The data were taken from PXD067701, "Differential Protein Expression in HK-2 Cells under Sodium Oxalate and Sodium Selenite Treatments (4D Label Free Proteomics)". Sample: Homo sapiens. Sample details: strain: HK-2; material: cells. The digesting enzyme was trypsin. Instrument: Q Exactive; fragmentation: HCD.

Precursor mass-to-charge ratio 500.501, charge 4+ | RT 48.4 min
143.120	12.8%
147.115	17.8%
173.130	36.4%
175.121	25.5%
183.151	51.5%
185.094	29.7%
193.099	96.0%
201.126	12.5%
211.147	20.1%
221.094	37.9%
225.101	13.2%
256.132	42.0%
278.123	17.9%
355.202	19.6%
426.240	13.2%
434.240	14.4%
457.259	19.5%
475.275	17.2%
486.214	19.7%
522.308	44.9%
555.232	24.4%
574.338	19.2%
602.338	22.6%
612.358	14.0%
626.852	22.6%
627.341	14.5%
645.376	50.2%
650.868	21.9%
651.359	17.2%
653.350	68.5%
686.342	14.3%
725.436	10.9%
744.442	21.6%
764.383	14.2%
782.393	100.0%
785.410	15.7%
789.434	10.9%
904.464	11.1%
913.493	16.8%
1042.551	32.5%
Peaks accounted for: 147.115 y1+; 225.101 b2+; 457.259 y8++; 486.214 b4+; 612.358 y5+; 626.852 y11++; 725.436 y6+; 913.493 y8+; 1042.551 y9+
Peptide call: HSFNC(cam)TPIEGMLSHQLK [99%]
Intensity explained: 15%
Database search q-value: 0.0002
Protein: Proliferation-associated protein 2G4 (PA2G4, Q9UQ80)
Observed mass: 1997.975 Da
Termini: one end was not made by the enzyme
Stretches of unproven order: H1-S2, F3-N4, C5-T6, P7-I8, G10-M11, S13-L16